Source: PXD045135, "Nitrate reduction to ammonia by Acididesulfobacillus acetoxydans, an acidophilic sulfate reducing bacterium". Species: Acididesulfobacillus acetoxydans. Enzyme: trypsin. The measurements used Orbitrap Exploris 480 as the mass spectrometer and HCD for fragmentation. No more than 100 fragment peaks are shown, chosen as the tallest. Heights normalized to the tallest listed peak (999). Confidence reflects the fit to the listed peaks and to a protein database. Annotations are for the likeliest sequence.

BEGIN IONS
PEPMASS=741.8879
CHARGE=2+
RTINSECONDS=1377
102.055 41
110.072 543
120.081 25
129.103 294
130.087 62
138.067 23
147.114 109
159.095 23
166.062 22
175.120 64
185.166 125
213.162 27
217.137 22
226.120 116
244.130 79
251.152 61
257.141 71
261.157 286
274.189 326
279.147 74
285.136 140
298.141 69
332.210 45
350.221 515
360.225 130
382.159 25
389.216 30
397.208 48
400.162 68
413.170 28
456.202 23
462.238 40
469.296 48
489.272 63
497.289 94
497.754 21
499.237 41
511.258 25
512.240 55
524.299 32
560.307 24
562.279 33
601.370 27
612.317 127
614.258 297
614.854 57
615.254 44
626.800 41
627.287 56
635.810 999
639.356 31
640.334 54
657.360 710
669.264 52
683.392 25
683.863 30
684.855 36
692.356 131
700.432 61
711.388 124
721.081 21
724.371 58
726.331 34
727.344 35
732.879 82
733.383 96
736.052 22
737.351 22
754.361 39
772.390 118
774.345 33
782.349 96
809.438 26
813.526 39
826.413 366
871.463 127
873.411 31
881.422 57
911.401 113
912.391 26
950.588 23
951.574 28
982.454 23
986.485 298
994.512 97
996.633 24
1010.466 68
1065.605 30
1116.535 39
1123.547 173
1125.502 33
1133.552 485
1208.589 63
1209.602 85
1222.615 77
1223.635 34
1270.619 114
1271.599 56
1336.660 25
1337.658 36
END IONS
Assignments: 147.114 y1 +K, 261.157 y2 +N, 360.225 y3 +V, 489.272 y4 +E, 560.307 y5 +A, 657.360 y6 +P, 772.390 y7 +D, 871.463 y8 +V, 986.485 y9 +D, 1133.552 y10 +F, 1270.619 y11 +H, 635.810 y11++, 692.356 y12++ +I, 213.162 b2 +VI, 350.221 b3 +H, 497.289 b4 +F, 612.317 b5 +D, 711.388 b6 +V, 826.413 b7 +D, 462.238 b8++ +P, 994.512 b9 +A, 497.754 b9++, 1123.547 b10 +E, 562.279 b10++, 1222.615 b11 +V, 1336.660 b12 +N, 129.103 y1-H2O, 130.087 y1-NH3, 244.130 y2-NH3, 639.356 y6-H2O, 640.334 y6-NH3, 1116.535 y10-NH3, 626.800 y11-H2O++, 332.210 b3-H2O, 185.166 a2, 469.296 a4, 683.392 a6, 732.879 precursor-H2O++, 251.152 internal IH, 257.141 internal HF-CO, 285.136 internal HF, 298.141 internal PAE, 397.208 internal PAEV, 400.162 internal HFD, 413.170 internal DPAE, 102.055 imm E, 110.072 imm H, 120.081 imm F, 733.383 precursor-H2O++ M+1, 1337.658 b12 M+1
ID: VIHFDVDPAEVNK
Assignment confidence: confident
Could also be: none in contention
Chemical formula: C67H103N17O21
Monoisotopic mass: 1481.7514 Da
Mass error: +6.6 ppm
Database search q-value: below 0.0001
Source protein: Acetolactate synthase (DEACI_2360, A0A8S0VX83)
Measured neutral mass: 1481.761 Da